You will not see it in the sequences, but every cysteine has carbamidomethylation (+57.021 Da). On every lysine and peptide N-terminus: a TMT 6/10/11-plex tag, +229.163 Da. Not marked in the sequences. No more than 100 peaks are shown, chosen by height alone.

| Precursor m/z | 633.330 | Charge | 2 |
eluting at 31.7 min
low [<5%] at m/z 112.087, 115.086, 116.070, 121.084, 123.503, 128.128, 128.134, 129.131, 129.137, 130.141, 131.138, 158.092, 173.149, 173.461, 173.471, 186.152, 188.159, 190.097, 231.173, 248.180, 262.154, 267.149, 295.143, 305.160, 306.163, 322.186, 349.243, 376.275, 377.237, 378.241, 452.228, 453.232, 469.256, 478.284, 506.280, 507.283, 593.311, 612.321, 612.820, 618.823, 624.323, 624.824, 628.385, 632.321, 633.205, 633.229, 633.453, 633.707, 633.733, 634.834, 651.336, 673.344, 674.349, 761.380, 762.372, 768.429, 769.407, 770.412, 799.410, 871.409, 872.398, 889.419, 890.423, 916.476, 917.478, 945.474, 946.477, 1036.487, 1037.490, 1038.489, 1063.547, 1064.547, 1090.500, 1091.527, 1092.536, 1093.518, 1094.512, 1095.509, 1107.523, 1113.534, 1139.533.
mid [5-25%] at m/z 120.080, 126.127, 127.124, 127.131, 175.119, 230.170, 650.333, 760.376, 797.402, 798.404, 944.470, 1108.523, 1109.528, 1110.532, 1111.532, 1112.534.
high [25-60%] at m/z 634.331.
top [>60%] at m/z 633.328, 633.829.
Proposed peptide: FESGFFFR [99%]
Molecular formula: C60[13C]4H85N12[15N]O14
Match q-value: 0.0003
Order not shown by the fragments: none
Assigned peaks:
112.087,R-NH3 immonium
120.080,F immonium
121.084,F immonium iso1
126.127,tag reporter
127.124,tag reporter
127.131,tag reporter
128.128,tag reporter
128.134,tag reporter
129.131,tag reporter
129.137,tag reporter
130.141,tag reporter
131.138,tag reporter
158.092,y1-NH3
175.119,y1
230.170,cleaved tag
231.173,cleaved tag iso1
267.149,int FF-CO
295.143,int FF
305.160,y2-NH3
306.163,y2-NH3 iso1
322.186,y2
349.243,a1
377.237,b1
378.241,b1 iso1
452.228,y3-NH3
453.232,y3-NH3 iso1
469.256,y3
478.284,a2
506.280,b2
507.283,b2 iso1
593.311,b3
624.323,precursor-H2O 2+
624.824,precursor-H2O 2+ iso1
633.328,precursor 2+
650.333,b4
651.336,b4 iso1
673.344,y5
674.349,y5 iso1
760.376,y6
761.380,y6 iso1
769.407,a5
770.412,a5 iso1
797.402,b5
798.404,b5 iso1
799.410,b5 iso2
871.409,y7-H2O
872.398,y7-NH3
889.419,y7
890.423,y7 iso1
916.476,a6
917.478,a6 iso1
944.470,b6
945.474,b6 iso1
946.477,b6 iso2

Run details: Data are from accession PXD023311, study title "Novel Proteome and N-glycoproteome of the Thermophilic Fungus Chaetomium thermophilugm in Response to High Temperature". Sampled organism(s): Thermochaetoides thermophila. The sample: strain: CGMCC 3.17990; material: mycelium; medium: CCM medium; time: 3 days growth; temperature: 30, 50 and 55 °C mixed in one TMT set; fraction: 4. The peptides result from digestion with trypsin. Mass spectrometer Q Exactive Plus, fragmentation HCD.